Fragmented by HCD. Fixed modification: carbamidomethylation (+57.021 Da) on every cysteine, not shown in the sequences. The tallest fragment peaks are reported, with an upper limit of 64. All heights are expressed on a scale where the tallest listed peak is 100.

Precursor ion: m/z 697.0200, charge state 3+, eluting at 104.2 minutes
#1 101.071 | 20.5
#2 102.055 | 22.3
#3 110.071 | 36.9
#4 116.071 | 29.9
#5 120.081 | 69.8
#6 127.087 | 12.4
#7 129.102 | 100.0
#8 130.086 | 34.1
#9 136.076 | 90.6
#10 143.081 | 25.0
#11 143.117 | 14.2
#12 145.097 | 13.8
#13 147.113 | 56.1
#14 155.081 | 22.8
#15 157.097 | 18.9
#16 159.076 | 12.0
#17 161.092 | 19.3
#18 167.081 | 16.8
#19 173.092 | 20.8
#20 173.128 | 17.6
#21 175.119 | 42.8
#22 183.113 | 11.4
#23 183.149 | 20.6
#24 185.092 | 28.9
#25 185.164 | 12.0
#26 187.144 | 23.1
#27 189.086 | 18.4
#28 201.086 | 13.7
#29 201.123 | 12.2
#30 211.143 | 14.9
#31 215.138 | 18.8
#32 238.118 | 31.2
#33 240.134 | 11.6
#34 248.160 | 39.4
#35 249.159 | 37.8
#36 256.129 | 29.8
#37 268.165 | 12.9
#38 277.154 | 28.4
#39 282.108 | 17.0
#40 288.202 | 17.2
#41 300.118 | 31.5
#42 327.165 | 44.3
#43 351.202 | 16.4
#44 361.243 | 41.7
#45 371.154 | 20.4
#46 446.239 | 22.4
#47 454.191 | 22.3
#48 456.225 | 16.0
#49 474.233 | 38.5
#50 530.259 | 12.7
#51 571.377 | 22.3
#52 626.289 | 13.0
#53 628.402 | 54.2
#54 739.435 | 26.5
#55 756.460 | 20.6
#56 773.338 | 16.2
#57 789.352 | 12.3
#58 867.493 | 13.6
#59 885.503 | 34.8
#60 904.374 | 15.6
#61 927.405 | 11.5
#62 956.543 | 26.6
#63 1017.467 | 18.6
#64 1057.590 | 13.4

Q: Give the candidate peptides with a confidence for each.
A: {"STPSAAFPSDATAEQGPILTK": 0.99}

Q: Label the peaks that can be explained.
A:
101.071  imm. Q
102.055  imm. E
116.071  y_2-NH3++
120.081  imm. F
129.102  y_1-H2O
130.086  y_1-NH3
147.113  y_1
161.092  a_2
189.086  b_2
238.118  int PSA-H2O
248.160  y_2
256.129  int PSA
268.165  int GPI
282.108  int PSD-H2O
300.118  int PSD
327.165  int PSAA
361.243  y_3
371.154  int PSDA
474.233  int PSAAF
571.377  y_5
628.402  y_6
739.435  y_7-NH3
756.460  y_7
867.493  y_8-H2O
885.503  y_8
956.543  y_9
1057.590  y_10

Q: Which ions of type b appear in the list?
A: b2.